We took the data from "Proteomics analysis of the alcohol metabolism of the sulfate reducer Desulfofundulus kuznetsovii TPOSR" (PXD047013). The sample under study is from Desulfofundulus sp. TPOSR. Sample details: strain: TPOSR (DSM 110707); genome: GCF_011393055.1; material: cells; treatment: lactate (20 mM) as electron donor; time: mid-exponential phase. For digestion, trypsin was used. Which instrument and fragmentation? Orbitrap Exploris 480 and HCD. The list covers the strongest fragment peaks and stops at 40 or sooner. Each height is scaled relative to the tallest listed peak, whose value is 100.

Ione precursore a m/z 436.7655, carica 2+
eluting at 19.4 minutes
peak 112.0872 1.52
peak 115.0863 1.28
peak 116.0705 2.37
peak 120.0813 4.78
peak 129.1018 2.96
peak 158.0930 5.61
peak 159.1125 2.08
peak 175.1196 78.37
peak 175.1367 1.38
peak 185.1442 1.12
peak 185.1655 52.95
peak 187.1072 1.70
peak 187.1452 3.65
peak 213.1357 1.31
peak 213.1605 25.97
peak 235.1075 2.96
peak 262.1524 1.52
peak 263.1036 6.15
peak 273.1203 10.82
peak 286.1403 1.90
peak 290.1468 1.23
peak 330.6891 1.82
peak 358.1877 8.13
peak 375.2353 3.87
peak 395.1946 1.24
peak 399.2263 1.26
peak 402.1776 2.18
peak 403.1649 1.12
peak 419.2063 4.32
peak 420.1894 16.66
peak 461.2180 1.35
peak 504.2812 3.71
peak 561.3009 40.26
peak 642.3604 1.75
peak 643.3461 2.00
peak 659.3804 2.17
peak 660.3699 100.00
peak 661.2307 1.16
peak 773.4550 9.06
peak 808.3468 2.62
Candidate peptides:
- VIVGELSR (high)
Modified residues: none | Chemical formula: C38H69N11O12 | Monoisotopic mass: 871.5127 Da | Backbone bonds with an ion: 7 of 7 | Residues whose order the peaks leave open: none
Peak annotations: 175.12 -> y1 | 262.15 -> y2 | 375.24 -> y3 | 504.28 -> y4 | 561.30 -> y5 | 660.37 -> y6 | 330.69 -> y6(2+) | 773.46 -> y7 | 213.16 -> b2 | 158.09 -> y1-NH3 | 642.36 -> y6-H2O | 643.35 -> y6-NH3 | 185.17 -> a2 | 286.14 -> VGE internal | 399.23 -> IVGE internal | 112.09 -> imm. R-NH3